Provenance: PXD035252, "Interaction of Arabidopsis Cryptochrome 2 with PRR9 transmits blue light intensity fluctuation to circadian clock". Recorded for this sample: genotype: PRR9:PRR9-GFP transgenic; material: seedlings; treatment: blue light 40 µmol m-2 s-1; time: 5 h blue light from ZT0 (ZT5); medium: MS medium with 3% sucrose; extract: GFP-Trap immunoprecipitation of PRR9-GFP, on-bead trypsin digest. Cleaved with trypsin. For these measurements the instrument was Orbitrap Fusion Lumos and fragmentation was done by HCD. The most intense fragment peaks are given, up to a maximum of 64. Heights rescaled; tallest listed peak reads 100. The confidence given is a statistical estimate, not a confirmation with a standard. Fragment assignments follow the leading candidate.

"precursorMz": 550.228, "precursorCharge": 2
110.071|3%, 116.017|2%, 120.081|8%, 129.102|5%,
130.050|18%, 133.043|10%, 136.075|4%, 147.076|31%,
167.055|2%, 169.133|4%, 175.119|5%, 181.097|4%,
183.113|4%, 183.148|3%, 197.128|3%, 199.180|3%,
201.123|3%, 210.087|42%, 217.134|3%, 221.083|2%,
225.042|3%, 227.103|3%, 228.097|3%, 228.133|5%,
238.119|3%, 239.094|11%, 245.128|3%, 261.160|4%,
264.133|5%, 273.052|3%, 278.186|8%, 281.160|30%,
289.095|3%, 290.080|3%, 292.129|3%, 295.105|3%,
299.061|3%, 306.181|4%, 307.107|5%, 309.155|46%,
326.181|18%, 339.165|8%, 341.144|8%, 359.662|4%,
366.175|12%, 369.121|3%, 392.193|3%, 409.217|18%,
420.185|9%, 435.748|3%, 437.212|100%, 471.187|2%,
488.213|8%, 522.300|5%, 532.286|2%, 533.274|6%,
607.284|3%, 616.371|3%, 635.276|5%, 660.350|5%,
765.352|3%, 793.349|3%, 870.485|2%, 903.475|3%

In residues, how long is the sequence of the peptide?
9 residues in total.

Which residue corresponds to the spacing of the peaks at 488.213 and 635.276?
The gap equals 147.063 and corresponds to phenylalanine (F), which has a residue mass of 147.068.

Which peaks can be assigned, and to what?
y1 147.08
y2 307.11
b2 245.13
b4 488.21
b5 635.28
b7 793.35
y1-NH3 130.05
y2-H2O 289.10
y2-NH3 290.08
b4-NH3 471.19
a2 217.13
a5 607.28
a7 765.35
imm F 120.08
imm C(cam) 133.04

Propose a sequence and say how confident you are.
{"FPENFTGC[Carbamidomethyl]Q": "99%"}